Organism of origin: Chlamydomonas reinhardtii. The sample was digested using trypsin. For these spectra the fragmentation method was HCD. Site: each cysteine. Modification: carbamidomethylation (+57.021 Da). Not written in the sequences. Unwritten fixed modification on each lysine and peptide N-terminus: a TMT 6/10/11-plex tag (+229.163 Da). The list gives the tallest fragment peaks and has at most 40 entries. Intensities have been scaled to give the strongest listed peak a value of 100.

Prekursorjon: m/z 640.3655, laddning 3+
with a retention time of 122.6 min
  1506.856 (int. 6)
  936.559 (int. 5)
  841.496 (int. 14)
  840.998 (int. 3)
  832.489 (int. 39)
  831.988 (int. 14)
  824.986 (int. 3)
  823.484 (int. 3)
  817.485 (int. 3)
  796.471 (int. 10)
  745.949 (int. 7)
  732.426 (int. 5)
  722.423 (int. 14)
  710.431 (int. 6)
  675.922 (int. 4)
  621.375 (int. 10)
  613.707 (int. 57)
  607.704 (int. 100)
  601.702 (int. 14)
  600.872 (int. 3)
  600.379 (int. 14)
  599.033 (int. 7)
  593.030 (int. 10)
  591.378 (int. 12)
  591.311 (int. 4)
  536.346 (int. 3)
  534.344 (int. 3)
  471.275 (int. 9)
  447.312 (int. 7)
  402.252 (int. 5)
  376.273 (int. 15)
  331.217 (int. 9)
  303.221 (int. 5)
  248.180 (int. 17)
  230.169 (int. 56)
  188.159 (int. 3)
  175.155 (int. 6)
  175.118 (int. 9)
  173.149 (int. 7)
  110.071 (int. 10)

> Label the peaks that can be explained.
m/z 230.169: tag ion
m/z 303.221: a1
m/z 331.217: b1
m/z 376.273: y1
m/z 402.252: b2
m/z 447.312: y2
m/z 471.275: b3-98
m/z 534.344: y3
m/z 600.872: b8-98^2
m/z 607.704: prec-98^3
m/z 621.375: y4
m/z 675.922: y9^2
m/z 710.431: y10-98^2
m/z 722.423: y5
m/z 745.949: y11-98^2
m/z 936.559: y7

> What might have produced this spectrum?
TAS[Phospho]GKTLTSSAK
Match confidence: very strong, 99%

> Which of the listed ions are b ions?
b1 and b2.

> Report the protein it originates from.
UspA domain-containing protein (CHLRE_10g466800v5, A0A2K3DCA8), residues 234 to 245.

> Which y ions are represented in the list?
y1, y2, y3, y4, y5, y7 and y9.